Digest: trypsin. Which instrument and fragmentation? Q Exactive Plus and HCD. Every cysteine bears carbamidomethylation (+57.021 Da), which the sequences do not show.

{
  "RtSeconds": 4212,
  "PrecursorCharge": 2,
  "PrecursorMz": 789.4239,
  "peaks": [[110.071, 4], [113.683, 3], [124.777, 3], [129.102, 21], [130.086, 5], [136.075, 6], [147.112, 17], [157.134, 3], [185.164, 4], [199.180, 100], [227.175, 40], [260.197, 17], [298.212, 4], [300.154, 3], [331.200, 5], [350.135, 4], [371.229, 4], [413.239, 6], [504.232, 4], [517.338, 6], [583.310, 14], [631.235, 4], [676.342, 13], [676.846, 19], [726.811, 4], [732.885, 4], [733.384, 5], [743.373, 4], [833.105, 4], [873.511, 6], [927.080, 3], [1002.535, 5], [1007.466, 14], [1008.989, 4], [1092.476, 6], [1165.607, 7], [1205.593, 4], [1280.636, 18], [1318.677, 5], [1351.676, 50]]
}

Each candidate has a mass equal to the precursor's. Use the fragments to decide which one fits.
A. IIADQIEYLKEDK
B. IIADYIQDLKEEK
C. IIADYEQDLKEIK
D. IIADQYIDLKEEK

Option C, IIADYEQDLKEIK.

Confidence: 99%
Matched peaks: {"129.102": "y1-18", "130.086": "y1-17", "136.075": "imm Y", "147.112": "y1", "199.180": "a2", "227.175": "b2", "260.197": "y2", "298.212": "b3", "300.154": "internal IAD", "350.135": "internal ADY", "371.229": "y3-18", "413.239": "b4", "517.338": "y4", "583.310": "y9(2+)", "676.342": "y11(2+)", "676.846": "y11(2+) M+1", "732.885": "y12(2+)", "733.384": "y12(2+) M+1", "873.511": "y7", "1002.535": "y8", "1165.607": "y9", "1280.636": "y10", "1351.676": "y11"}